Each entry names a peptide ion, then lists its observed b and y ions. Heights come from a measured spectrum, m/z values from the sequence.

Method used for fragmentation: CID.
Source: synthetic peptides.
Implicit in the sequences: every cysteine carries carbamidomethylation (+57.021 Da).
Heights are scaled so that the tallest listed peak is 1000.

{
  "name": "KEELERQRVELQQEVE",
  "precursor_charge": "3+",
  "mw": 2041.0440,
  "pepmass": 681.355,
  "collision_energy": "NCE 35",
  "mzs": [247.129,504.230,632.289,649.347,705.889,707.376,769.918,828.439,833.947,892.961,898.469,948.003,957.482],
  "intensities": [50,20,1000,40,20,20,150,20,170,50,970,830,240],
  "annotation": ["y(2)","y(4)","y(5)","b(10)^2","b(11)^2","y(11)^2","b(12)^2","y(13)^2","b(13)^2","y(14)^2","b(14)^2","b(15)^2","y(15)^2"]
}

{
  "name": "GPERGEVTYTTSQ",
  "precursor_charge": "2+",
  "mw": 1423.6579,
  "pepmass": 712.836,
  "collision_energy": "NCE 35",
  "mzs": [234.108,284.124,335.156,413.706,436.204,440.225,495.238,497.247,545.762,571.278,596.286,599.267,626.289,635.799,639.802,684.326,700.315,725.358,799.383,826.405,928.426,985.447,989.469,1090.516,1141.548,1191.564,1278.596],
  "intensities": [205,45,136,91,295,91,45,114,91,114,136,409,386,318,591,114,500,659,136,455,23,45,1000,477,23,432,318],
  "annotation": ["y(2)","b(3)","y(3)","b(8)^2","y(4)","b(4)","b(9)^2","b(5)","b(10)^2","y(10)^2","b(11)^2","y(5)","b(6)","y(11)^2","b(12)^2","y(12)^2","y(6)","b(7)","y(7)","b(8)","y(8)","y(9)","b(9)","b(10)","y(10)","b(11)","b(12)"]
}

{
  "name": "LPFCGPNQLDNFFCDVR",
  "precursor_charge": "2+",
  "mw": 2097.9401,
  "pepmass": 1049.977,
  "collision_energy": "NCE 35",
  "mzs": [358.213,389.214,518.243,549.245,575.265,657.301,672.317,696.313,762.849,786.360,791.359,843.382,871.375,914.419,944.909,957.425,993.435,1027.503,1072.452,1142.530,1185.536,1256.573,1313.594,1403.641,1427.637,1524.690,1550.710,1581.711,1710.740,1741.742,1825.767,1888.811,1924.836],
  "intensities": [30,60,90,280,50,30,20,410,90,110,120,290,380,530,370,980,1000,190,500,520,440,60,130,70,50,340,60,480,20,110,160,90,60],
  "annotation": ["b(3)","y(3)","b(4)","y(4)","b(5)","y(10)^2","b(6)","y(5)","y(12)^2","b(7)","y(13)^2","y(6)","y(14)^2","b(8)","y(15)^2","y(7)","y(16)^2","b(9)","y(8)","b(10)","y(9)","b(11)","y(10)","b(12)","y(11)","y(12)","b(13)","y(13)","b(14)","y(14)","b(15)","y(15)","b(16)"]
}

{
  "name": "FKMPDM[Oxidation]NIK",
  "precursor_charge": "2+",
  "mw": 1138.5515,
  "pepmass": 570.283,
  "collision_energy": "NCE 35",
  "mzs": [276.171,374.240,407.211,432.701,496.749,504.264,521.275,619.291,636.302,733.355,864.395,880.369,992.490,993.453],
  "intensities": [420,10,460,40,130,10,200,120,20,1000,960,20,10,60],
  "annotation": ["b(2)","y(3)","b(3)","y(7)^2","y(8)^2","b(4)","y(4)","b(5)","y(5)","y(6)","y(7)","b(7)","y(8)","b(8)"]
}

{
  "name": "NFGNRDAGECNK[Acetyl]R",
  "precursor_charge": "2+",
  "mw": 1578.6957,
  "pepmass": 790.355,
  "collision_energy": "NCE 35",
  "mzs": [262.119,319.140,345.224,388.178,403.185,416.688,459.267,481.210,496.217,561.225,574.267,589.284,619.298,631.289,659.799,703.299,704.311,733.334,748.341,775.348,805.362,832.370,876.399,961.412,991.426,1121.443,1147.527,1235.486,1261.570,1318.592,1405.591],
  "intensities": [10,20,50,10,10,50,70,10,20,40,200,90,450,40,180,60,870,300,80,140,170,40,1000,340,280,40,30,150,30,20,160],
  "annotation": ["b(2)","b(3)","y(2)","b(7)^2","y(6)^2","b(8)^2","y(3)","b(9)^2","y(8)^2","b(10)^2","y(9)^2","b(5)","y(4)","y(10)^2","y(11)^2","b(12)^2","b(6)","y(12)^2","y(5)","b(7)","y(6)","b(8)","y(7)","b(9)","y(8)","b(10)","y(9)","b(11)","y(10)","y(11)","b(12)"]
}

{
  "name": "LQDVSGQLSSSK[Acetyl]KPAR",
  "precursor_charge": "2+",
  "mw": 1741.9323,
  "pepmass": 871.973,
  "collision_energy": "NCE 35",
  "mzs": [343.209,357.177,451.756,456.245,471.304,543.277,572.328,600.299,600.838,641.409,644.354,693.889,728.357,749.399,751.402,815.473,841.441,902.505,928.473,1015.589,1102.537,1143.648,1200.670,1272.643,1287.702,1386.770,1400.738,1501.797,1568.828],
  "intensities": [540,190,40,90,230,30,40,90,50,150,260,1000,310,20,550,470,180,940,50,510,30,150,410,110,550,60,180,110,30],
  "annotation": ["y(3)","b(3)","y(8)^2","b(4)","y(4)","b(5)","y(10)^2","b(6)","y(11)^2","y(5)","y(12)^2","y(13)^2","b(7)","b(14)^2","y(14)^2","y(7)","b(8)","y(8)","b(9)","y(9)","b(11)","y(10)","y(11)","b(12)","y(12)","y(13)","b(13)","y(14)","b(15)"]
}

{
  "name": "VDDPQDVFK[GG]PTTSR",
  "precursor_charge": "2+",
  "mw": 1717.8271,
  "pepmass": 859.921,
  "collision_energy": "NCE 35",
  "mzs": [363.199,464.246,555.241,561.299,670.268,695.360,752.873,769.336,803.437,916.405,950.505,1049.574,1158.543,1164.601,1292.659,1389.712],
  "intensities": [20,10,70,1000,120,490,140,310,440,170,550,140,330,110,10,10],
  "annotation": ["y(3)","y(4)","b(5)","y(5)","b(6)","y(11)^2","y(12)^2","b(7)","y(6)","b(8)","y(7)","y(8)","b(9)","y(9)","y(10)","y(11)"]
}

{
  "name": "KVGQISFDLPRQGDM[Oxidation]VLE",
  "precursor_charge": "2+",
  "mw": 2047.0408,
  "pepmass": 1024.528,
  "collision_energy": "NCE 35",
  "mzs": [360.213,413.251,507.248,526.335,530.758,613.367,622.275,718.348,760.435,761.864,771.407,807.355,818.406,844.925,875.462,882.435,894.459,910.946,951.001,960.480,963.456,988.546,1060.509,1085.599,1173.593,1241.700,1288.620,1369.759,1426.780,1435.689,1522.721,1541.807,1635.805,1820.885,1919.953],
  "intensities": [20,20,40,90,10,50,10,10,80,40,410,20,10,80,1000,10,280,50,490,110,60,360,540,20,920,70,170,50,20,100,290,200,80,50,10],
  "annotation": ["y(3)","b(4)","y(4)","b(5)","y(9)^2","b(6)","y(5)","y(12)^2","b(7)","y(13)^2","b(14)^2","y(7)","y(14)^2","b(15)^2","b(8)","y(15)^2","b(16)^2","y(16)^2","b(17)^2","y(17)^2","y(8)","b(9)","y(9)","b(10)","y(10)","b(11)","y(11)","b(12)","b(13)","y(12)","y(13)","b(14)","y(14)","y(16)","y(17)"]
}

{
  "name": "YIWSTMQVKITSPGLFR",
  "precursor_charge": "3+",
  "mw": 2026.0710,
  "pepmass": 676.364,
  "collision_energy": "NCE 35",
  "mzs": [277.155,295.176,463.234,492.293,509.806,559.340,569.292,589.346,623.369,625.834,688.890,719.874,739.413,777.425,782.929,875.969,890.509,932.511,1009.481],
  "intensities": [70,20,20,10,20,10,10,70,20,20,40,10,50,40,130,1000,20,10,20],
  "annotation": ["b(2)","y(5)^2","b(3)","y(4)","y(9)^2","y(10)^2","b(9)^2","y(5)","y(11)^2","b(10)^2","y(12)^2","b(12)^2","y(13)^2","y(7)","y(14)^2","y(15)^2","y(8)","y(16)^2","b(8)"]
}

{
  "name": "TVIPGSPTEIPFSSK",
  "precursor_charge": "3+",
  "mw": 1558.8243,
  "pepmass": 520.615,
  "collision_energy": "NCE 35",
  "mzs": [201.123,283.153,314.207,339.695,404.216,468.282,503.266,546.782,555.314,565.298,623.819,678.382,680.361,753.414,807.425,882.457,995.541],
  "intensities": [330,113,309,41,10,10,186,41,41,371,722,62,1000,10,52,165,41],
  "annotation": ["b(2)","y(5)^2","b(3)","y(6)^2","y(7)^2","b(5)","y(9)^2","y(10)^2","b(6)","y(5)","y(12)^2","y(6)","y(13)^2","b(8)","y(7)","b(9)","b(10)"]
}

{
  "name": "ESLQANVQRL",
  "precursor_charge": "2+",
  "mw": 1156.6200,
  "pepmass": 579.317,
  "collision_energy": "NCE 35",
  "mzs": [217.082,288.203,330.166,414.738,416.262,458.225,471.280,513.770,514.796,515.330,529.262,629.373,643.305,700.410,742.373,828.469,870.432,941.553],
  "intensities": [22,630,33,152,935,130,370,641,370,565,120,826,65,1000,174,337,163,54],
  "annotation": ["b(2)","y(2)","b(3)","y(7)^2","y(3)","b(4)","y(8)^2","b(9)^2","y(9)^2","y(4)","b(5)","y(5)","b(6)","y(6)","b(7)","y(7)","b(8)","y(8)"]
}

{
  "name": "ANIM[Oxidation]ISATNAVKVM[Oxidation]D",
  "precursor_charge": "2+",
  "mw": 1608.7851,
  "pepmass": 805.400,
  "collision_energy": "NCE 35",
  "mzs": [281.080,299.171,380.149,446.207,447.223,508.244,526.258,559.291,582.800,607.312,615.829,646.323,656.318,665.363,678.349,712.860,717.360,738.881,769.881,792.392,818.408,893.440,932.451,964.477,1003.488,1051.509,1102.556,1164.593,1230.651,1311.628,1329.719],
  "intensities": [247,41,247,134,31,1000,31,268,21,268,52,144,134,217,206,144,155,742,113,268,52,289,113,206,227,577,752,175,247,113,546],
  "annotation": ["y(2)","b(3)","y(3)","b(4)","y(8)^2","y(4)","y(10)^2","b(5)","y(11)^2","y(5)","b(12)^2","b(6)","y(12)^2","b(13)^2","y(6)","y(13)^2","b(7)","b(14)^2","y(14)^2","y(7)","b(8)","y(8)","b(9)","y(9)","b(10)","y(10)","b(11)","y(11)","b(12)","y(12)","b(13)"]
}

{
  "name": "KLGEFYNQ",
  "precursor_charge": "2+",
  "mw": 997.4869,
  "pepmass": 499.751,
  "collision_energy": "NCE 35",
  "mzs": [147.076,242.186,261.119,288.163,299.208,369.695,424.183,426.716,428.250,571.251,575.319,700.294,738.382,757.315,852.425,870.399],
  "intensities": [137,162,488,12,50,137,325,162,837,550,525,50,1000,162,875,88],
  "annotation": ["y(1)","b(2)","y(2)","b(5)^2","b(3)","b(6)^2","y(3)","b(7)^2","b(4)","y(4)","b(5)","y(5)","b(6)","y(6)","b(7)","y(7)"]
}

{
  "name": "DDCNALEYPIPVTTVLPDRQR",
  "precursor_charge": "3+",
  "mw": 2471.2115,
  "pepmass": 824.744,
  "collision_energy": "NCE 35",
  "mzs": [336.183,391.092,459.279,505.135,543.307,574.306,576.172,641.367,671.358,689.256,697.909,746.436,784.442,827.967,883.511,892.489,949.031,981.362,984.559,1041.571,1191.499],
  "intensities": [10,10,40,20,10,20,170,80,30,120,20,750,20,10,110,1000,890,100,180,160,20],
  "annotation": ["y(5)^2","b(3)","y(3)","b(4)","y(9)^2","y(4)","b(5)","y(11)^2","y(5)","b(6)","y(12)^2","y(13)^2","y(6)","y(14)^2","y(7)","y(15)^2","y(16)^2","b(8)","y(8)","y(18)^2","b(10)"]
}